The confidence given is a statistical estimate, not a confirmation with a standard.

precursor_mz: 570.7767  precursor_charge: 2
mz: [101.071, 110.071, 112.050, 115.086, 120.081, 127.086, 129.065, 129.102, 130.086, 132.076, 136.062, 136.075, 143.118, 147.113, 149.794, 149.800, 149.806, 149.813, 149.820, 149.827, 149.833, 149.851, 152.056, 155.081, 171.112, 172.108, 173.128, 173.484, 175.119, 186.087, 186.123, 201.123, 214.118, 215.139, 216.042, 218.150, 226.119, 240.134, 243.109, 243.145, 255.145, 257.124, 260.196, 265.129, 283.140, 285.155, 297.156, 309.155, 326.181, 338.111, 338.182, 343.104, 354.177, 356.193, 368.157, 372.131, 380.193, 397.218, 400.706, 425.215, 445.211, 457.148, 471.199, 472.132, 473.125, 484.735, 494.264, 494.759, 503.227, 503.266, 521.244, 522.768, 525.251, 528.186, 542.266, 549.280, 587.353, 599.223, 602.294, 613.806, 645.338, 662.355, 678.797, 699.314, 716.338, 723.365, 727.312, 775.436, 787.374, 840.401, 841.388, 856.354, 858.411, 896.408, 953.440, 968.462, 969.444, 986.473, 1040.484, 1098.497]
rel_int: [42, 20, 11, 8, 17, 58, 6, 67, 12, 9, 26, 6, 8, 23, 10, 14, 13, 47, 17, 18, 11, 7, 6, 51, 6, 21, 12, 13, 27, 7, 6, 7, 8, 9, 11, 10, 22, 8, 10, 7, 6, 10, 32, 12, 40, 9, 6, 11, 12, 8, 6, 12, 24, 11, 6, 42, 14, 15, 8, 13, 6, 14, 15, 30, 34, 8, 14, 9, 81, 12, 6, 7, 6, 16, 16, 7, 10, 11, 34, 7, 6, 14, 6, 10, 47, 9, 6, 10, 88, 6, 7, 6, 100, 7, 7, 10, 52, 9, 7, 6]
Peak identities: y_2 260.196; y_3 503.227; y_4 602.294; y_5 716.338; y_6 787.374; y_7 858.411; y_8 986.473; y_9²⁺ 542.266; b_2 155.081; b_3 283.140; b_4 354.177; b_5 425.215; y_5-NH3 699.314; y_7-NH3 841.388; y_8-NH3 969.444; b_3-H2O 265.129; b_6-H2O 521.244; a_2 127.086; a_3 255.145; a_4 326.181; a_5 397.218; AAN internal 257.124; ANV internal 285.155; PQA internal 297.156; AANV internal 356.193; NVY(ph) internal 457.148; VY(ph)K internal 471.199; ANVY(ph) internal 528.186; imm. Q 101.071; imm. Y 136.075; imm. Y(ph) 216.042
Sequence: GPQAANVY(ph)KL
Confidence: 99%
Close rivals: nothing close
PTMs: phosphorylation on Y8; Monoisotopic mass: 1139.5376 Da; Matched intensity: 49%; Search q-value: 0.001; Protein: Cold-shock protein (K1I37_16815, T0C2Y3); Species: Alicyclobacillus acidoterrestris; Observed mass: 1139.539 Da

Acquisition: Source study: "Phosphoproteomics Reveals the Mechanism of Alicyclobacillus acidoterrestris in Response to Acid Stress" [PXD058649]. Sample from Alicyclobacillus acidoterrestris. Cells ground in liquid nitrogen, lysed in urea buffer, TCA precipitated, trypsin digested, reduced and alkylated; phosphopeptides enriched; LC-MS/MS on Q Exactive HF. The sample: material: cells; medium: AAM medium. Proteolytic enzyme: trypsin. Measured on Q Exactive HF (HCD).